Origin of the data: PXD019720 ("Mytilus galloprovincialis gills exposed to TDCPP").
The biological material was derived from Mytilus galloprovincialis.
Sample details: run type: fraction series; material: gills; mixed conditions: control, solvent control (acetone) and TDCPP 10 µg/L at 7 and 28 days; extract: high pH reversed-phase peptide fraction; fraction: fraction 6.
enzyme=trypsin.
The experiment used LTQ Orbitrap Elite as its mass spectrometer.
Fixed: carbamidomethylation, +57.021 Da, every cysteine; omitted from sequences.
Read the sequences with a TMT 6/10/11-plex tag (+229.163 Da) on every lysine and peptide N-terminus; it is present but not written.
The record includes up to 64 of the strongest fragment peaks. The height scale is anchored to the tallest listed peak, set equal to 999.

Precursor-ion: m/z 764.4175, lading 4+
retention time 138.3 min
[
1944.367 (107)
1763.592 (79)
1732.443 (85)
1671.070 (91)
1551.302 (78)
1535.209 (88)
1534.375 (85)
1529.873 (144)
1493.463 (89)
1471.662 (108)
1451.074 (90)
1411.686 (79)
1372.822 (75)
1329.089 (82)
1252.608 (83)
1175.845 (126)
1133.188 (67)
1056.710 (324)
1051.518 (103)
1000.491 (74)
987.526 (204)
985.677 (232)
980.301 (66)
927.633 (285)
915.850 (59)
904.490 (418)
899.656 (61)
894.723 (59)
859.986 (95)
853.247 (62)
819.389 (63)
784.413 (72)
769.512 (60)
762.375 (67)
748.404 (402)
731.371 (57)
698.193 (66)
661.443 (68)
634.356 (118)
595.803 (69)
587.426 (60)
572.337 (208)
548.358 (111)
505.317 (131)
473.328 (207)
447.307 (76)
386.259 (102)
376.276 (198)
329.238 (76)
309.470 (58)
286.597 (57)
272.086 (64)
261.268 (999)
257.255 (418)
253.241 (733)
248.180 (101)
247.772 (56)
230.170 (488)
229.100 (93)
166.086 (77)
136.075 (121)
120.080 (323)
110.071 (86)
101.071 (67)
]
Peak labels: y1 (376.276) | y2 (505.317) | y3 (634.356) | y4 (748.404) | y6 (904.490) | y7 (1051.518) | b1 (587.426) | b5 (985.677) | b6 (1056.710) | b11 (1529.873) | y4-17 (731.371) | y7-64 (987.526) | y10-17 (1411.686) | imm F (120.080) | tag ion (230.170)
ID: KVVISAPSSDSPMFVM(+15.99)GVNEEK
Match confidence: more likely than not, 80%
Other contenders: KVVISAPSSDSPM(+15.99)FVMGVNEEK - less likely, 5%
The fragments leave the site open.
Protein: Glyceraldehyde-3-phosphate dehydrogenase (MGAL_10B004219, A0A8B6DZ81)